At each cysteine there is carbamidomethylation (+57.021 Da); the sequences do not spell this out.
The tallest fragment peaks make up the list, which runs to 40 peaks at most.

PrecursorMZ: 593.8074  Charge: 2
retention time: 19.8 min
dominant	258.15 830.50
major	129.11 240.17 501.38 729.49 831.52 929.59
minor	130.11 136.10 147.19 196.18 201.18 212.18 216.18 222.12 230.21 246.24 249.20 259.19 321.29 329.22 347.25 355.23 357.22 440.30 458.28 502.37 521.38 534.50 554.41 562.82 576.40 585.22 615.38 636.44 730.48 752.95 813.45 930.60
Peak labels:
  147.19 y_1 +K
  246.24 y_2 +V
  347.25 y_3 +T
  501.38 y_5 +PG
  615.38 y_6 +N
  729.49 y_7 +N
  830.50 y_8 +T
  929.59 y_9 +V
  258.15 b_2 +(+27.99)-TQ
  357.22 b_3 +V
  458.28 b_4 +T
  129.11 y_1-H2O
  813.45 y_8-NH3
  240.17 b_2-H2O
  440.30 b_4-H2O
  554.41 b_5-H2O
  230.21 a_2
  329.22 a_3 or y_3-H2O
  502.37 y_5 isotope
  730.48 y_7 isotope
  831.52 y_8 isotope
  930.60 y_9 isotope
Sequence: (+27.99)-TQVTNNPGTVK (90%)
Intensity explained: 78%; Bond coverage: 8 of 10; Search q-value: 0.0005; Organism: Homo sapiens; Order not fixed by the main ion series: T1-Q2, P7-G8

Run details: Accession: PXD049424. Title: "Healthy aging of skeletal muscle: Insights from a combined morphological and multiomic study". The sample originates from Homo sapiens. The sample: material: skeletal muscle biopsy; clinical group: healthy (no neuromuscular disorder); extract: whole tissue protein lysate, tryptic digest. Digestion of the proteins employed trypsin. MS instrument: Orbitrap Fusion Lumos | fragmentation: HCD. MS2 resolution: low (0.5 m/z tolerance).